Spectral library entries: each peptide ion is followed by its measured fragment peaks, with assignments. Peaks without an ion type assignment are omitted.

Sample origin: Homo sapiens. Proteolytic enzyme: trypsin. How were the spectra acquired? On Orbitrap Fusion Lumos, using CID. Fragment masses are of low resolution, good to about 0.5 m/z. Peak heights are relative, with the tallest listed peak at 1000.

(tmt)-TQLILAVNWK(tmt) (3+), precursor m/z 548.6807
(376.24 546) y1
(377.26 157) y1 M+1
(399.96 254) b5^2
(435.51 828) b6^2
(485.07 1000) b7^2
(562.30 371) y2
(635.21 691) b9^2
(659.36 66) y3-NH3
(676.33 289) y3
(685.42 103) b4
(775.41 42) y4
(798.47 62) b5
(869.49 177) b6
Match probability: 99%

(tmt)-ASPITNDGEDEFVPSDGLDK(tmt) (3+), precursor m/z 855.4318
(376.27 55) y1
(480.79 357) y7^2
(491.26 63) y2
(530.35 52) y8^2
(598.33 56) b4
(661.44 59) y4
(668.39 20) y10^2
(679.81 239) b11^2
(744.37 24) b12-H2O^2
(753.42 625) b12^2
(776.45 44) y5
(802.99 928) b13^2
(813.56 29) b6
(846.50 45) y6-NH3
(863.45 22) y6
(928.42 19) b7
(942.47 54) y7-H2O
(960.46 1000) y7
(961.46 149) y7 M+1
(1037.53 36) b18^2
(1059.52 99) y8
(1114.49 40) b9
(1358.58 57) b11
(1505.62 60) b12
(1604.69 231) b13
(1605.61 57) b13 M+1
Match probability: 99%

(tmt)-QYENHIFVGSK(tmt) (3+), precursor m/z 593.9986
(376.29 77) y1
(451.40 1000) b5^2
(463.25 91) y2
(464.29 32) y2 M+1
(507.98 1000) b6^2
(508.71 85) y7^2
(520.31 491) y3
(566.09 81) y8^2
(581.59 675) b7^2
(619.35 309) y4
(620.38 135) y4 M+1
(631.15 524) b8^2
(659.75 151) b9^2
(764.32 74) b4
(766.44 597) y5
(879.47 47) y6
(901.38 69) b5
Match probability: 99%

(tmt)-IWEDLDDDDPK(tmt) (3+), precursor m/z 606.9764
(237.24 380) y2^2
(315.27 33) a1
(343.21 139) b1
(376.24 186) y1
(377.20 43) y1 M+1
(409.75 46) y5^2
(444.02 191) b5^2
(467.36 59) y6^2
(473.32 1000) y2
(474.31 371) y2 M+1
(529.30 79) b2
(588.27 125) y3
(658.32 139) b3
(674.14 220) b9^2
(703.31 65) y4
(773.33 128) b4
(818.27 41) y5
(886.48 249) b5
(1001.50 96) b6
(1346.51 61) b9
Match probability: 99%

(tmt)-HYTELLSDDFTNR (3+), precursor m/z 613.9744
(380.76 266) b4^2
(390.20 109) y3
(437.24 1000) b5^2
(484.33 101) y8^2
(493.87 469) b6^2
(528.31 229) b7-H2O^2
(537.35 500) y4 or b7^2
(594.83 233) b8^2
(607.98 101) parent-H2O^3
(652.39 334) b9^2 or y5
(725.76 109) b10^2
(760.32 136) b4
(767.29 326) y6
(776.41 180) b11^2
(854.34 770) y7
(855.38 121) y7 M+1
(873.43 199) b5
(967.38 143) y8
Match probability: 99%